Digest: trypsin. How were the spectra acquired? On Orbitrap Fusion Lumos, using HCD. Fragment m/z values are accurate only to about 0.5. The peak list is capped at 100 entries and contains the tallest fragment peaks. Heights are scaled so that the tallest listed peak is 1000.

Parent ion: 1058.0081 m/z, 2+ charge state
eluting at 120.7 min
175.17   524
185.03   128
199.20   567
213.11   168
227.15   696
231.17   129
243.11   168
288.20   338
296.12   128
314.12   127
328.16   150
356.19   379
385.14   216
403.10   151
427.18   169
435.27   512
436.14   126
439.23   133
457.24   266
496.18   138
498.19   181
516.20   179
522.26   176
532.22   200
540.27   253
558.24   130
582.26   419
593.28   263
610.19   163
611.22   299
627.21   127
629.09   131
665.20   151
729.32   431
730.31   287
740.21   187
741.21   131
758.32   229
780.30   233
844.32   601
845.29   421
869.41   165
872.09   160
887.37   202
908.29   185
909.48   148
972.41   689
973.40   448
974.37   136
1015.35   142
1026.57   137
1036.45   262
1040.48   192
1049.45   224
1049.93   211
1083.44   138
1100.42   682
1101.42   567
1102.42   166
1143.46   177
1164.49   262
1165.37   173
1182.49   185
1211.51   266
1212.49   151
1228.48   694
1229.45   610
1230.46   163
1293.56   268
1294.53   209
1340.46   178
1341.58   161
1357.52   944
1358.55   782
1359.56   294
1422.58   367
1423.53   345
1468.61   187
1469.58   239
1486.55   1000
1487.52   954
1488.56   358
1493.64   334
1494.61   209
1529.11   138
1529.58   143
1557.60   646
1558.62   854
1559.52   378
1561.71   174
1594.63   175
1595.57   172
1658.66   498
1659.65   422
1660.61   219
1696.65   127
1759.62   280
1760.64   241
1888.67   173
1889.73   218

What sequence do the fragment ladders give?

With a charge of 2+, the precursor at m/z 1058.0081 amounts to 2114.002 Da as a neutral molecule.

Series: y; read from: C-terminus; start: water plus a proton (19.018):
y1 175.17: +156.15 = R
y2 288.20: +113.03 = L/I
y3 435.27: +147.07 = F
y4 582.26: +146.99 = a gap consistent with F, or M(+15.99)
y5 729.32: +147.06 = F
y6 844.32: +115.00 = D
y7 972.41: +128.09 = K/Q
y8 1100.42: +128.01 = K/Q
y9 1228.48: +128.06 = K/Q
y10 1357.52: +129.04 = E
y11 1486.55: +129.03 = E
y12 1557.60: +71.05 = A
y13 1658.66: +101.06 = T
y14 1759.62: +100.96 = T
y15 1888.67: +129.05 = E
What remains between the final y ion and the whole peptide (MH+)? 226.34 = a gap (could be E + P, or L/I + L/I, in either order)

The b series goes from the N-terminus, and its starting value is a proton (1.007):
b2 227.15: +226.14 = a gap (could be E + P, or L/I + L/I, in either order)
b3 356.19: +129.04 = E
b4 457.24: +101.05 = T
b5 558.24: +101.00 = T
b7 758.32: +200.08 = a gap (could be A + E, or L/I + S, or T + V, in either order)
b8 887.37: +129.05 = E
b9 1015.35: +127.98 = K/Q
b10 1143.46: +128.11 = K/Q

Partial sequence: [226.14]ETTAEE(K/Q)(K/Q)(K/Q)DF[146.99]FLR. L is written for L/I.

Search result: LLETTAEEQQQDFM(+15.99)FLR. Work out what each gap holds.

226.14 = LL (calculated 226.168)
146.99 = M(+15.99) (calculated 147.035)
Peptide mass: 2113.999 Da (calculated).

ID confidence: confident, 99%
Peaks accounted for:
175.17	y1
288.20	y2
435.27	y3
582.26	y4
729.32	y5
844.32	y6
972.41	y7
1100.42	y8
1228.48	y9
1357.52	y10
1486.55	y11
1557.60	y12
1658.66	y13
1759.62	y14
1888.67	y15
227.15	b2
356.19	b3
457.24	b4
558.24	b5
758.32	b7
887.37	b8
1015.35	b9
1143.46	b10
1083.44	y8-NH3
1211.51	y9-NH3
1468.61	y11-H2O
1469.58	y11-NH3
439.23	b4-H2O
540.27	b5-H2O
611.22	b6-H2O
869.41	b8-H2O
199.20	a2
328.16	a3
436.14	y3 isotope
845.29	y6 isotope
973.40	y7 isotope
1101.42	y8 isotope
1212.49	y9-NH3 isotope
1229.45	y9 isotope
1358.55	y10 isotope
1487.52	y11 isotope
1659.65	y13 isotope
1760.64	y14 isotope
1889.73	y15 isotope